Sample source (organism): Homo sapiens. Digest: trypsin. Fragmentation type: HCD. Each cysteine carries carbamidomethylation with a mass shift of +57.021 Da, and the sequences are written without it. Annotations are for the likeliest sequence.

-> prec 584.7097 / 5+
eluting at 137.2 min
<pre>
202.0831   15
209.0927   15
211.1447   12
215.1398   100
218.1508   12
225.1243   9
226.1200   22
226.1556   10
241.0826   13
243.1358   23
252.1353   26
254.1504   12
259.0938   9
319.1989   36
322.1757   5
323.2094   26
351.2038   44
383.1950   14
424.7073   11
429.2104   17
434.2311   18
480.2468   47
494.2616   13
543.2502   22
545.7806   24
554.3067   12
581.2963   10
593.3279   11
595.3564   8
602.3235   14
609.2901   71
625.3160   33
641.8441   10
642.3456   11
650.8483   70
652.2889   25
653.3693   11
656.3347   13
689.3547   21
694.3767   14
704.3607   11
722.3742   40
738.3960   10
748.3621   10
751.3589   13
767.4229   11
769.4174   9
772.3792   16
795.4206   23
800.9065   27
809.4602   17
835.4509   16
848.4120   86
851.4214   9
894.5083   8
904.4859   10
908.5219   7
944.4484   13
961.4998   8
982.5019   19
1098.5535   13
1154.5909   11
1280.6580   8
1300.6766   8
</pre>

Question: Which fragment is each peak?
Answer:
a2 215.1398
y2 218.1508
b2-H2O 225.1243
b2 243.1358
PPG internal 252.1353
PGV internal 254.1504
y3 319.1989
b3-H2O 322.1757
PPGV internal 351.2038
PGVE internal 383.1950
KGQD internal 429.2104
y4 434.2311
PPGVE internal 480.2468
b5 494.2616
y10 2+ 545.7806
prec-NH3 5+ 581.2963
b6 593.3279
y11 2+ 602.3235
PPGVEE internal 609.2901
y12-H2O 2+ 641.8441
y12-NH3 2+ 642.3456
y12 2+ 650.8483
a7 694.3767
b7-H2O 704.3607
b7 722.3742
y14 2+ 772.3792
y15 2+ 800.9065
b8 851.4214
y8 904.4859
y12 1300.6766

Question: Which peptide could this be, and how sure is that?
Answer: ELPPGVEELLNKGQDPLADRGEKDTAK (confident, 99%)

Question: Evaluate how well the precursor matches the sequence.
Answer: +4.6 ppm, based on a calculated m/z of 584.7070.

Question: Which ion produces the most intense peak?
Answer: What appears at m/z 215.1398 is a2, namely the first 2 residues (EL), charge 1+, minus CO.

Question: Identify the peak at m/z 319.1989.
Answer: Ion: y3. m/z: 319.1989. Corresponds to the last 3 residues (TAK), charge 1+.